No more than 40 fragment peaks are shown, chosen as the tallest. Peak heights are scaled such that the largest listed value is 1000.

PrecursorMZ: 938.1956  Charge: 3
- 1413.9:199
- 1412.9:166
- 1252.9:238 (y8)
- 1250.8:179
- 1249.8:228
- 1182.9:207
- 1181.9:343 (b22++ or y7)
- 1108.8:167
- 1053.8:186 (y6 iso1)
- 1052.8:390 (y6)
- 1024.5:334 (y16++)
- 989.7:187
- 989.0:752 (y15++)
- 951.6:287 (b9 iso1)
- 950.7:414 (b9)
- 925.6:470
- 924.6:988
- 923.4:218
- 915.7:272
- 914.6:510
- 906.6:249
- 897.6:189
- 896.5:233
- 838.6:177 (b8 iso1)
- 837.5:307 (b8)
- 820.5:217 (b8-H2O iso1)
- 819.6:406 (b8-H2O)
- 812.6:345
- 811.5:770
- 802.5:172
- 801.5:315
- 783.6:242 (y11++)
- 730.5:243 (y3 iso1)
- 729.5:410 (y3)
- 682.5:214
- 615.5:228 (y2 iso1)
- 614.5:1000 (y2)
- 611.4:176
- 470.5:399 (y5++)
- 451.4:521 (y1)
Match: ISTYSTIAIPSIEAIAELPLDYK(+304.21)
Confidence: near certain
Share of listed intensity explained: 52%
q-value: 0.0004
Protein match: 5'-nucleotidase domain-containing protein 1 (NT5DC1, Q5TFE4)
Precursor neutral mass: 2811.565 Da

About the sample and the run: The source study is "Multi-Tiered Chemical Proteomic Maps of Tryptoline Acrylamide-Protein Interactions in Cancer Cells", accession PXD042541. Species: Homo sapiens. Sample conditions: strain: Ramos; material: cells. The peptides result from digestion with trypsin. Precursor fragmentation: CID. MS2 resolution: low (0.5 m/z tolerance).